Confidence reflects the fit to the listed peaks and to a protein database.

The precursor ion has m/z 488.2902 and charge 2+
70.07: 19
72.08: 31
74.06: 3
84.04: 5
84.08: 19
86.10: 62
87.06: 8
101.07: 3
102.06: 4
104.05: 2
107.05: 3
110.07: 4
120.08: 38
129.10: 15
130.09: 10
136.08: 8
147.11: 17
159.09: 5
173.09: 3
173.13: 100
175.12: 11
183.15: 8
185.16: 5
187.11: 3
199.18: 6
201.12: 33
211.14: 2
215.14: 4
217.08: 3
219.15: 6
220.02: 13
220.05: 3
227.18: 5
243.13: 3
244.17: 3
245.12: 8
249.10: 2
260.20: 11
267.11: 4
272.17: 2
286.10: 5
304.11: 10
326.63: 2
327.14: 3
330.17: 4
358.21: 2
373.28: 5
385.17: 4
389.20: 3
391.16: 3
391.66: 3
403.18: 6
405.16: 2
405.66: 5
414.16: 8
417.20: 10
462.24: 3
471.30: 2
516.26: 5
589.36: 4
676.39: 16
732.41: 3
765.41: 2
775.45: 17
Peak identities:
147.11: y1 +K
260.20: y2 +I
373.28: y3 +I
589.36: y5 +SE
676.39: y6 +S
775.45: y7 +V
201.12: b2 +SL
129.10: y1-H2O
130.09: y1-NH3
173.13: a2
187.11: VS internal
199.18: II-CO internal
215.14: EI-CO internal
217.08: SE internal
227.18: II internal
243.13: EI internal
286.10: SSE-H2O internal
304.11: SSE internal
330.17: SEI internal
403.18: VSSE internal
417.20: SSEI internal
72.08: imm(V)
84.04: imm(E-H2O)
84.08: imm(K-NH3)
86.10: imm(L/I)
102.06: imm(E)
Candidates, best first:
1) SLVSSEIIK - 0.99
Modifications: none | Theoretical neutral mass: 974.5648 Da | Share of listed intensity explained: 66% | Cleavages seen: 6 of 8 | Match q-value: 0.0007 | Protein match: E1 ubiquitin-activating enzyme (PF3D7_1225800, Q8I5F9) | Position in protein: 582-590 | Taxon: Plasmodium falciparum | Stretches of unproven order: S1-L2, S5-E6

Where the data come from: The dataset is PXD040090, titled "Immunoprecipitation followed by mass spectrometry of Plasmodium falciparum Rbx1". The sample material stems from Plasmodium falciparum 3D7. Recorded for this sample: genotype: episomal PfRbx1-myc expression; treatment: Myc-Trap immunoprecipitation; extract: anti-Myc immunoprecipitate eluate. Enzyme: trypsin. The peptide ions were fragmented by HCD; the mass spectrometer was Q Exactive HF.